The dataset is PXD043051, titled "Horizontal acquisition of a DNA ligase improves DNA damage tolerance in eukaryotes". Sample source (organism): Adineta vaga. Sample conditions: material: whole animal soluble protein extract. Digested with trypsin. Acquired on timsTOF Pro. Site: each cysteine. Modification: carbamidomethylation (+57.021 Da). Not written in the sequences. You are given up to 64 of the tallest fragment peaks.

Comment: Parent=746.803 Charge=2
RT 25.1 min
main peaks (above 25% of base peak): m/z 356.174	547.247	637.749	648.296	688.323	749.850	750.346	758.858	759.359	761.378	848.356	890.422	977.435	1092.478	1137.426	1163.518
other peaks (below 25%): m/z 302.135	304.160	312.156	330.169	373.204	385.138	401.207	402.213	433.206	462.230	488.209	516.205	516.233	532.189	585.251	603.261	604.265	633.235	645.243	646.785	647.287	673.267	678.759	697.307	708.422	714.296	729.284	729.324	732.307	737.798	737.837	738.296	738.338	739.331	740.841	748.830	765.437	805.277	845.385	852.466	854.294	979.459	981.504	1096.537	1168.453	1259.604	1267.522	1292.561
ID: FAHCECPEEGTR (confident)
Monoisotopic mass: 1491.5871 Da; Share of listed intensity explained: 28%; Backbone bonds with an ion: 7 of 11; Measured neutral mass: 1491.591 Da; Specificity: one end was not made by the enzyme; Residues whose order the peaks leave open: P7-E8, E9-R12
Fragment ions: b3 = 356.174, y4 = 462.230, a4 = 488.209, b4 = 516.205, y10(2+) = 637.749, b5 = 645.243, y11(2+) = 673.267, y6 = 688.323, p-H2O(2+) = 737.798, p-NH3(2+) = 738.296, b6 = 805.277, y7 = 848.356, y9 = 1137.426